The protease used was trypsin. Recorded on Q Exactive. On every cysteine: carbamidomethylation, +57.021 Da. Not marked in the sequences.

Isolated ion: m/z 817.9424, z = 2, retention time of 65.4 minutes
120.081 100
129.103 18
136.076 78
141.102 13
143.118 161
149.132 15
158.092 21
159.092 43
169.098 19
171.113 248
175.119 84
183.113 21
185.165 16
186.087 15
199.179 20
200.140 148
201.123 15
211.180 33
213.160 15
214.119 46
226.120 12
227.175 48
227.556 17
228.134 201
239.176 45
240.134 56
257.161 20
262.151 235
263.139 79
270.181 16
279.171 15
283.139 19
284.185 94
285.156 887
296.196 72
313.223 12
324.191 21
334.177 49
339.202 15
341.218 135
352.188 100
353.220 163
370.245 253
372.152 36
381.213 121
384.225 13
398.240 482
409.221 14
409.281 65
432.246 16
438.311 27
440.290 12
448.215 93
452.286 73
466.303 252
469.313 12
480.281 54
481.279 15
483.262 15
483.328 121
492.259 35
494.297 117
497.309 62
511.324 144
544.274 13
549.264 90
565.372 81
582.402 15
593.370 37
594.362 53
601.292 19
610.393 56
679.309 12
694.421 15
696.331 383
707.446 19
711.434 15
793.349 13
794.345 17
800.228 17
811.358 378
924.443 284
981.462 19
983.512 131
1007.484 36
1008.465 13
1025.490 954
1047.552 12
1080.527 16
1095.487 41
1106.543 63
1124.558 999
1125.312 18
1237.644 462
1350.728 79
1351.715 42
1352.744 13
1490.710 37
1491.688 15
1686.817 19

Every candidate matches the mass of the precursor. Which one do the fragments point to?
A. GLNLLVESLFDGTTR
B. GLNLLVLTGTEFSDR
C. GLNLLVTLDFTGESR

Answer: C, GLNLLVTLDFTGESR.

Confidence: near certain
Matched peaks: 120.081: immonium F, 143.118: a2, 158.092: y1-NH3, 171.113: b2, 175.119: y1, 183.113: internal-VT-H2O, 185.165: internal-LV-CO, 199.179: internal-LL-CO, 200.140: internal-LN-CO, 201.123: internal-VT, 213.160: internal-LV, 227.175: internal-LL, 228.134: internal-LN, 257.161: a3, 262.151: y2, 285.156: b3, 341.218: internal-LNL, 370.245: a4, 381.213: b4-NH3, 398.240: b4, 440.290: internal-NLLV, 448.215: y4, 483.328: a5, 494.297: b5-NH3, 511.324: b5, 549.264: y5, 582.402: a6, 593.370: b6-NH3, 610.393: b6, 679.309: y6-NH3, 694.421: b7-NH3, 696.331: y6, 711.434: b7, 793.349: y7-H2O, 811.358: y7, 924.443: y8, 1007.484: y9-H2O, 1008.465: y9-NH3, 1025.490: y9, 1106.543: y10-H2O, 1124.558: y10, 1237.644: y11, 1350.728: y12